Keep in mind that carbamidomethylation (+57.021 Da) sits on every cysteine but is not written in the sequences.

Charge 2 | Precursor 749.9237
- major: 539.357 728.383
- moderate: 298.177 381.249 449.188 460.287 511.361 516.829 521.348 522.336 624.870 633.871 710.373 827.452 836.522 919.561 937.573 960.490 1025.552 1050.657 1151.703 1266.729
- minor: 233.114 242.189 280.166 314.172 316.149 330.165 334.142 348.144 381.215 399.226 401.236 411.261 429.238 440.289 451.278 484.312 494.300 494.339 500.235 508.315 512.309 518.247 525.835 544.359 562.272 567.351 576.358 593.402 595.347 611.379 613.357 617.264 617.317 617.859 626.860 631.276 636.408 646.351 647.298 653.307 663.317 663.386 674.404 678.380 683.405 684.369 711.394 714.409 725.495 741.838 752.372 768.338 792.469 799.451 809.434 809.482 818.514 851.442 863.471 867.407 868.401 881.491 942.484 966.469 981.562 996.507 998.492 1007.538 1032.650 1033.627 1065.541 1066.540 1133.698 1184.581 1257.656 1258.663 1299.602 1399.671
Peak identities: [(233.114, "y2 +VD"), (348.144, "y3 +D"), (449.188, "y4 +T"), (562.272, "y5 +I"), (663.317, "y6 +T"), (960.490, "y9 +PLS"), (1257.656, "y12 +PTV"), (242.189, "b2 +KI"), (440.289, "b4 +PT"), (539.357, "b5 +V"), (636.408, "b6 +P"), (836.522, "b8 +LS"), (937.573, "b9 +T"), (1050.657, "b10 +I"), (525.835, "b10^2"), (1151.703, "b11 +T"), (576.358, "b11^2"), (1266.729, "b12 +D"), (633.871, "b12^2"), (683.405, "b13^2 +V"), (942.484, "y9-H2O"), (521.348, "b5-H2O"), (522.336, "b5-NH3"), (818.514, "b8-H2O"), (919.561, "b9-H2O"), (460.287, "b9-H2O^2"), (1032.650, "b10-H2O"), (1033.627, "b10-NH3"), (516.829, "b10-H2O^2"), (1133.698, "b11-H2O"), (567.351, "b11-H2O^2"), (624.870, "b12-H2O^2"), (674.404, "b13-H2O^2"), (511.361, "a5"), (280.166, "PTV-H2O internal"), (298.177, "PTV internal"), (316.149, "TDV internal"), (330.165, "ITD internal"), (399.226, "PLST internal"), (411.261, "IPTV internal"), (429.238, "ITDV internal"), (508.315, "PTVPL internal"), (512.309, "PLSTI internal"), (595.347, "PTVPLS internal"), (613.357, "PLSTIT internal"), (1258.663, "y12 13C")]
Proposed sequence: KIPTVPLSTITDVD
Confidence: 0.99
Modifications: none; Theoretical neutral mass: 1497.8290 Da; Explained intensity: 61%; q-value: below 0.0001; Residues whose order the peaks leave open: K1-I2, P3-T4, L7-S8

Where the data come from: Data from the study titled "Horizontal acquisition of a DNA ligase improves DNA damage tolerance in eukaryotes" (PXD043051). Biological source: Adineta vaga. Sample details: material: whole animal soluble protein extract. Digestion protease: trypsin. Spectra from timsTOF Pro.